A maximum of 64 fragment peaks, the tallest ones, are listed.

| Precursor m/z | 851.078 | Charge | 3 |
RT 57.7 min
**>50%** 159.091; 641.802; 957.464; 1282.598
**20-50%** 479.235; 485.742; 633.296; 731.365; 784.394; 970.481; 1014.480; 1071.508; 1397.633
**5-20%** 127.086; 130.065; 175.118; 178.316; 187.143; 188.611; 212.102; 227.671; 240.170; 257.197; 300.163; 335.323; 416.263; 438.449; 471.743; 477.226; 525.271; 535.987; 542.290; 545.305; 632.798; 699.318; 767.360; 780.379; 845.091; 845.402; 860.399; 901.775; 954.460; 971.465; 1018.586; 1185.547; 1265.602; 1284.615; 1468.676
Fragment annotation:
641.802: y12²⁺
1282.598: y12
159.091: immonium W
957.464: y8
633.296: y12-NH3²⁺
731.365: y6
1071.508: y10
784.394: b7
1397.633: y13
485.742: b8²⁺
970.481: b8
479.235: y8²⁺
1014.480: y9
699.318: y13²⁺
1468.676: y14
1185.547: y11
860.399: y7
545.305: y4
542.290: b5
212.102: internal-PN
632.798: y12-H2O²⁺
767.360: b7-NH3
845.402: parent-NH3³⁺
416.263: y3
477.226: b8-NH3²⁺
257.197: a2
175.118: y1
525.271: b5-NH3
Putative peptide: K(+43.01)IDAAQNWLADPNGGPEGEEQIR (confidence 0.55); (+43.01)-KIDAAQNWLADPNGGPEGEEQIR (confidence 0.35)
The fragments leave the site open.
Protein: Vinculin (VCL, P18206)
Organism: Homo sapiens
Neutral mass: 2550.212 Da

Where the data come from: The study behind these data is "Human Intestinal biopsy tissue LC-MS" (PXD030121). The sample was obtained from Homo sapiens. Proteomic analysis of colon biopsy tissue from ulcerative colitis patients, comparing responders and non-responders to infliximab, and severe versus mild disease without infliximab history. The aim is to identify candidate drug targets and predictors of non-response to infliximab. Experimental condition: material: colon biopsy tissue; clinical group: severe ulcerative colitis; treatment: none (no infliximab history). Digest: trypsin. Setup: Orbitrap Exploris 480, HCD.